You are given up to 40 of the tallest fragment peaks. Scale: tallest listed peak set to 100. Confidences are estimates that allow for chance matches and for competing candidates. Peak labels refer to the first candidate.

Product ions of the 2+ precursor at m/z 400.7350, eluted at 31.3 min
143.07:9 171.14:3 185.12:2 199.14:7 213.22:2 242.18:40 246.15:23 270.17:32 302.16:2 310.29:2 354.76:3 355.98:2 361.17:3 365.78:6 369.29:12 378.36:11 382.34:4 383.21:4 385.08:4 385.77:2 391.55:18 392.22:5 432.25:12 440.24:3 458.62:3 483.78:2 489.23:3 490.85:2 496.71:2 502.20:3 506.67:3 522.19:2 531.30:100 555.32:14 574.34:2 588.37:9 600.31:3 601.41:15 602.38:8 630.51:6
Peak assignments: y2 246.15 | y3 361.17 | y4 432.25 | y5 531.30 | y6 630.51 | b1 171.14 | b2 270.17 | b3 369.29 | b4 440.24 | b5 555.32 | a1 143.07 | a2 242.18 | precursor-H2O^2 391.55
Shortlist:
1. [Carbamidomethyl]-IVVADAR (highly likely, 85%)
Cleavages seen: 5 of 6
Species: Staphylococcus aureus
Observed mass: 799.455 Da
Residues whose order the peaks leave open: A6-R7

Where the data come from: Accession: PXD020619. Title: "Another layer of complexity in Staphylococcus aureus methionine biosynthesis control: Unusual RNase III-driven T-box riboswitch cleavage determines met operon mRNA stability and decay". Derived from Staphylococcus aureus subsp. aureus str. Newman. Experimental condition: strain: Newman; material: cells; medium: chemically defined medium without methionine; treatment: methionine addition after methionine deprivation; dose: 10 mM methionine; time: 240 min after methionine addition; method: Orbitrap Elite, label-free. Digested with trypsin. The spectra were recorded with CID fragmentation. Fragments were measured at unit resolution, so match them within 0.5 m/z.